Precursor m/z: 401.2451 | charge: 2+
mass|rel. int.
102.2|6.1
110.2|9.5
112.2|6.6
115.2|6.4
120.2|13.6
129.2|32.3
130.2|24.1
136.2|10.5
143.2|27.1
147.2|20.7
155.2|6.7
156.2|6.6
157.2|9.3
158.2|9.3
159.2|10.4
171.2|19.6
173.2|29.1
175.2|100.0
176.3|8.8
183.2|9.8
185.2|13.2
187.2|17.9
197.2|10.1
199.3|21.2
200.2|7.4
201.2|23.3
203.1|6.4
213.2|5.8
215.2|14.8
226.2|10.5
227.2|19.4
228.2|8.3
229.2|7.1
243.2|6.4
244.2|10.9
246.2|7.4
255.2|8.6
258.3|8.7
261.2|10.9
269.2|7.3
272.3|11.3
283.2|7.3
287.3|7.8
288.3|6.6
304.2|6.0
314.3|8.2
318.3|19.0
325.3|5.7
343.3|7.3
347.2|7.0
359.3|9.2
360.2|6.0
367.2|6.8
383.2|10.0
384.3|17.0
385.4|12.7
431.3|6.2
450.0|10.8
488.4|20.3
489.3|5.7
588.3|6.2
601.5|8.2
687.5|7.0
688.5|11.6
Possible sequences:
1. LSLGLGNK | 0.99
Elemental formula: C35H64N10O11 | Calculated mass: 800.4756 Da | Intensity explained: 28% | Cleavages seen: 7 of 7 | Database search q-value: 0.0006 | Source protein: Insulin-like growth factor-binding protein complex acid labile subunit (LOC100577163, A0A7M7M5Q4) | Observed mass: 800.476 Da | Residues the ladder does not order: none
Interpreted peaks:
y1-H2O 129.2
a2 173.2
b2 201.2
y1 147.2
y5 488.4
y3 318.3
y7 688.5
y2 261.2
y2-NH3 244.2
b2-H2O 183.2
y6 601.5
b3 314.3
a4 343.3
y2-H2O 243.2
y4 431.3
y5 isotope 489.3

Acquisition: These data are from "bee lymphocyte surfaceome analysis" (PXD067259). The material is from Apis mellifera. The peptides result from digestion with trypsin. Fragmentation: HCD; instrument: Orbitrap Exploris 240. Fragments were measured at unit resolution, so match them within 0.5 m/z.